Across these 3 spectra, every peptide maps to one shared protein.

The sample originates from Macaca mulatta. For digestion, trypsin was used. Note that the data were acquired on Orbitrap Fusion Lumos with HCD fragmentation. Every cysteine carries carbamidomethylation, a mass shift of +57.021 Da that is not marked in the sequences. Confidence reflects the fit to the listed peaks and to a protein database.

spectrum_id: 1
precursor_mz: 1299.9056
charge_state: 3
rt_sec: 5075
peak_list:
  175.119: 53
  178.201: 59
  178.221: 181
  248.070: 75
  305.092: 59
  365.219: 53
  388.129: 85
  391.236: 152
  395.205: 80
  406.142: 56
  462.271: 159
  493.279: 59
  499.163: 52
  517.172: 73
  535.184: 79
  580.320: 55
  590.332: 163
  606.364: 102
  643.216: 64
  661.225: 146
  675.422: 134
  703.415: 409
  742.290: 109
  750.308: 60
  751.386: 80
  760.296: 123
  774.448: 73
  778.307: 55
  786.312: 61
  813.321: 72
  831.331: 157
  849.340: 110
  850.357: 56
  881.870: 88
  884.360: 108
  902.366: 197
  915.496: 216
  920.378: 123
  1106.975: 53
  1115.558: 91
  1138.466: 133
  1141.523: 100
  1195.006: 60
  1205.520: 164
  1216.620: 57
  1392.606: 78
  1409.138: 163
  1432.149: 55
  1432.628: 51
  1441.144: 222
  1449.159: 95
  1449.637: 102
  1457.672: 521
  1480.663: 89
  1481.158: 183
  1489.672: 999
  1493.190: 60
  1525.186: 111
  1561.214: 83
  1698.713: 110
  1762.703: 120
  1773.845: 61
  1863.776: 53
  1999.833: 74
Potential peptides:
1. CSGTEGSVAAPPPVAQLPDAETPSEEDCM[+15.9949]FGNGKGYR (confidence 0.99)
Identified fragments: 175.119 [y1], 395.205 [y3], 580.320 [y5], 751.386 [y7], 1205.520 [y10], 1762.703 [y15], 881.870 [y15++], 1863.776 [y16], 1138.466 [y20++], 1195.006 [y21++], 1392.606 [y25++], 1441.144 [y26++], 1489.672 [y27++], 1525.186 [y28++], 248.070 [b2], 305.092 [b3], 406.142 [b4], 535.184 [b5], 778.307 [b8], 849.340 [b9], 920.378 [b10], 1141.523 [y10-CH4SO], 1698.713 [y15-CH4SO], 1409.138 [y26-CH4SO++], 1432.149 [y26-H2O++], 1432.628 [y26-NH3++], 1457.672 [y27-CH4SO++], 1480.663 [y27-H2O++], 1481.158 [y27-NH3++], 1493.190 [y28-CH4SO++], 388.129 [b4-H2O], 517.172 [b5-H2O], 661.225 [b7-H2O], 760.296 [b8-H2O], 831.331 [b9-H2O], 902.366 [b10-H2O], 750.308 [a8], 365.219 [PPVA internal], 391.236 [PPPV internal], 462.271 [PPPVA internal], 493.279 [PPVAQ internal], 590.332 [PPPVAQ internal], 606.364 [PPVAQL internal]

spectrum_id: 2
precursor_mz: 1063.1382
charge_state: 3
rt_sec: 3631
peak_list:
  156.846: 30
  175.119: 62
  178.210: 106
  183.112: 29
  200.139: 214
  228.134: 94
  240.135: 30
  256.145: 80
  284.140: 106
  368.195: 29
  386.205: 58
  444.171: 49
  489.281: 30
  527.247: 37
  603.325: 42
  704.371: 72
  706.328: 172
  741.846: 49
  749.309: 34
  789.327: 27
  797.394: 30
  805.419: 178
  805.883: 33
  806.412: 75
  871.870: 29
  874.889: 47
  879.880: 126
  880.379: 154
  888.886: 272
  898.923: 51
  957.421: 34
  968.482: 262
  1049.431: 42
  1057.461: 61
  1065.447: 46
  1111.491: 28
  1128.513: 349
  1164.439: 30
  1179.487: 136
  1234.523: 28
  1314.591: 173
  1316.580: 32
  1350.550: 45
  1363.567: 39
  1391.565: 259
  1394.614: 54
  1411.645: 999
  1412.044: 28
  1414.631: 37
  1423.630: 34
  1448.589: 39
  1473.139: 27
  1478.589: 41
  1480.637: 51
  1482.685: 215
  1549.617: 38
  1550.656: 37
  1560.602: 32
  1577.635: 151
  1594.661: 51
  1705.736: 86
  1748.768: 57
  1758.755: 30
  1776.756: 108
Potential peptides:
1. NLDENYCRNPDGEKAPWCYTTNSQVR (confidence 0.99)
Identified fragments: 175.119 [y1], 489.281 [y4], 603.325 [y5], 704.371 [y6], 805.419 [y7], 968.482 [y8], 1128.513 [y9], 1314.591 [y10], 1411.645 [y11], 706.328 [y11++], 1482.685 [y12], 741.846 [y12++], 805.883 [y13++], 898.923 [y15++], 1480.637 [y24++], 228.134 [b2], 749.309 [b6], 1065.447 [b8], 1179.487 [b9], 1391.565 [b11], 1448.589 [b12], 1577.635 [b13], 789.327 [b13++], 1705.736 [b14], 1776.756 [b15], 888.886 [b15++], 1111.491 [y9-NH3], 1394.614 [y11-NH3], 1560.602 [b13-NH3], 1758.755 [b15-H2O], 879.880 [b15-H2O++], 880.379 [b15-NH3++], 200.139 [a2], 1363.567 [a11], 1748.768 [a15], 1057.461 [prec-NH3+++], 256.145 [PW-CO internal], 284.140 [PW internal], 386.205 [GEKA internal], 444.171 [PWC internal], 527.247 [PDGEK internal]

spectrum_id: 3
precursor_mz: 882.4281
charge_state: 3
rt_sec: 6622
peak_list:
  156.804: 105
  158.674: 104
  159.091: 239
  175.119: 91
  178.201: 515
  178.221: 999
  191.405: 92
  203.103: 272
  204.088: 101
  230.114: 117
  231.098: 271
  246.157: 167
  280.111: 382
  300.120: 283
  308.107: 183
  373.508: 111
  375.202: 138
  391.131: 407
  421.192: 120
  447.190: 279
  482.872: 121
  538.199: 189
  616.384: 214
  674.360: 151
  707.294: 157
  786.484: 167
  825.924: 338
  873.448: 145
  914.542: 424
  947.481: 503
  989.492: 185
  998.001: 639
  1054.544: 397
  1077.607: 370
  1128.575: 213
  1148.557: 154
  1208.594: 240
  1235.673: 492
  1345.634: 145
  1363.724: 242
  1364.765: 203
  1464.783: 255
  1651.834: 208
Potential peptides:
1. TECFITGWGETQGTYGAGLLKEAR (confidence 0.99)
Identified fragments: 175.119 [y1], 246.157 [y2], 375.202 [y3], 616.384 [y5], 786.484 [y7], 914.542 [y9], 1077.607 [y10], 1235.673 [y12], 1363.724 [y13], 1464.783 [y14], 825.924 [y16++], 947.481 [y18++], 998.001 [y19++], 1054.544 [y20++], 231.098 [b2], 391.131 [b3], 538.199 [b4], 989.492 [y19-NH3++], 203.103 [a2], 230.114 [TQ internal], 280.111 [CF-CO internal], 308.107 [CF internal], 421.192 [CFI internal], 159.091 [immonium W]

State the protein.
Plasminogen (PLG, P12545).

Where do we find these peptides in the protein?
NLDENYCRNPDGEKAPWCYTTNSQVR (318-343), CSGTEGSVAAPPPVAQLPDAETPSEEDCMFGNGKGYR (454-490), TECFITGWGETQGTYGAGLLKEAR (697-720).

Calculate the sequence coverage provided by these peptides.
Residues covered: 87; residues in the protein: 810; coverage: 11%.